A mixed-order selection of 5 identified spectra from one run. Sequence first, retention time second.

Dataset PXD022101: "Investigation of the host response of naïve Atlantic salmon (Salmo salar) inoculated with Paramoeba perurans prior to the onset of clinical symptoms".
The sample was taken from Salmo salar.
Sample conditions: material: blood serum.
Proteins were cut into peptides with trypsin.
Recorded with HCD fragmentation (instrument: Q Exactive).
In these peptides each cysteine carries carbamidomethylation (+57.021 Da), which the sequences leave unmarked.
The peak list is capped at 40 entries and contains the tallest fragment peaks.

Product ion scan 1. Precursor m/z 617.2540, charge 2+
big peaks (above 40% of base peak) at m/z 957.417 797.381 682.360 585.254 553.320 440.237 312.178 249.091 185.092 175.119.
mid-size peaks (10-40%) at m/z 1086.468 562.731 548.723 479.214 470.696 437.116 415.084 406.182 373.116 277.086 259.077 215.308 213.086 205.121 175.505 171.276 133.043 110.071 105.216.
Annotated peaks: Imm-H = 110.07, Imm-C(cam) = 133.04, y1 = 175.12, b2-CH4SO = 213.09, a2 = 249.09, b2-H2O = 259.08, b2 = 277.09, y2 = 312.18, b3-CH4SO = 373.12, b3 = 437.12, y3 = 440.24, y7-NH3++ = 470.70, y7++ = 479.21, y4 = 553.32, precursor-CH4SO++ = 585.25, y5 = 682.36, y7 = 957.42, y8 = 1086.47
Rank 1: M(+15.99)ECDEIQHR
Assignment confidence: almost certain
Recorded at 10.9 min

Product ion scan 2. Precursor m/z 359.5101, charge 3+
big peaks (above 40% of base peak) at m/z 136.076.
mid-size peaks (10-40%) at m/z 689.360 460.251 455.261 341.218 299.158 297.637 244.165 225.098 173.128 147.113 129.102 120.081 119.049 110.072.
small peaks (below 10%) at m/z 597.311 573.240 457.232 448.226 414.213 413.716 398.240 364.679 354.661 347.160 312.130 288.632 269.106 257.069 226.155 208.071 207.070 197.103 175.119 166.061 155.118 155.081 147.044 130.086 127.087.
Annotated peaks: Imm-H = 110.07, Imm-F = 120.08, int(GP-CO) = 127.09, y1-H2O = 129.10, y1-NH3 = 130.09, Imm-Y = 136.08, y1 = 147.11, int(GP) = 155.08, int(SH-CO) = 197.10, int(SH) = 225.10, y2-H2O = 226.16, y2 = 244.17, int(SHS) = 312.13, y3 = 341.22, y4 = 398.24, y8++ = 413.72, y9-H2O++ = 448.23, y5 = 455.26, y9++ = 457.23, y7 = 689.36
Rank 1: YSHSFGGPPK
Assignment confidence: almost certain
Recorded at 15.6 min

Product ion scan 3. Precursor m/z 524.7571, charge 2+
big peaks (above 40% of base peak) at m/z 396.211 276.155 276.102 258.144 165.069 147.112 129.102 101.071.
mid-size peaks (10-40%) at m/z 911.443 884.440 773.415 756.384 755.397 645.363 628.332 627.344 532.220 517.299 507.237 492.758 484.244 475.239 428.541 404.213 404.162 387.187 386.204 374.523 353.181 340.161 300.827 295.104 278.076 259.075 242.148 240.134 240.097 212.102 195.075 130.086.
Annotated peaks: Imm-Q = 101.07, y1-H2O = 129.10, y1-NH3 = 130.09, y1 = 147.11, b2-CH4SO = 212.10, int(QL) = 242.15, y2-H2O = 258.14, b2-NH3 = 259.08, b2 = 276.10, y2 = 276.16, b3-CH4SO = 340.16, y3-H2O = 386.20, y3-NH3 = 387.19, b3 = 404.16, y3 = 404.21, precursor-CH4SO++ = 492.76, y4 = 517.30, b4 = 532.22, y5-H2O = 627.34, y5-NH3 = 628.33, y5 = 645.36, y6-H2O = 755.40, y6-NH3 = 756.38, y6 = 773.42, y7-NH3 = 884.44
Rank 1: M(+15.99)QQQLQEK
Assignment confidence: almost certain
Recorded at 8.5 min

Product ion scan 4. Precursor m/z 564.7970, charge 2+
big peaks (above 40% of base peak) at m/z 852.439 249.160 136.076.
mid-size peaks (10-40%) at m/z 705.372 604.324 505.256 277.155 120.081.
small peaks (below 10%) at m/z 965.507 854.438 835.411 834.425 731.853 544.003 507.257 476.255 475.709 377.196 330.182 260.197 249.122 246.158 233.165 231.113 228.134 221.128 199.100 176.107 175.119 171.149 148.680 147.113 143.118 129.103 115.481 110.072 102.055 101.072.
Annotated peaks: Imm-Q = 101.07, Imm-F = 120.08, Imm-Y = 136.08, y1 = 175.12, int(FT-CO) = 221.13, int(VQ) = 228.13, int(FT-H2O) = 231.11, y2 = 246.16, int(FT) = 249.12, a2 = 249.16, b2 = 277.16, y3 = 377.20, int(FTVQ) = 476.26, y4 = 505.26, b4-H2O = 507.26, y5 = 604.32, y6 = 705.37, y7-H2O = 834.43, y7-NH3 = 835.41, y7 = 852.44
Rank 1: YIFTVQMAR
Assignment confidence: almost certain
Recorded at 37.5 min

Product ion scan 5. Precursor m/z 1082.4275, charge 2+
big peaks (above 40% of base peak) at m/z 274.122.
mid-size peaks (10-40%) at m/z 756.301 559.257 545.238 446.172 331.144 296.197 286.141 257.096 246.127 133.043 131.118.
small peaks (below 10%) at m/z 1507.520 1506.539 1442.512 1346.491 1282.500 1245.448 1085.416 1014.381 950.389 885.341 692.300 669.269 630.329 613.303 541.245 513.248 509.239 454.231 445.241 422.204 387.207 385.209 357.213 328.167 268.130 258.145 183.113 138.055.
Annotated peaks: Imm-C(cam) = 133.04, a2 = 246.13, y2-NH3 = 258.15, b2 = 274.12, int(LGD) = 286.14, int(CLG) = 331.14, int(LGDV) = 385.21, b3 = 387.21, y3 = 422.20, y4-CH4SO = 445.24, int(CLGD) = 446.17, y4 = 509.24, b5-H2O = 541.25, b5 = 559.26, y5 = 669.27, y6-CH4SO = 692.30, y6 = 756.30, y7 = 885.34, y8-CH4SO = 950.39, y8 = 1014.38, y9 = 1085.42, y10 = 1245.45, y11-CH4SO = 1282.50, y11 = 1346.49, y12 = 1506.54
Rank 1: LCLGDVCTCAEESCSM(+15.99)QK
Assignment confidence: almost certain
Recorded at 32.3 min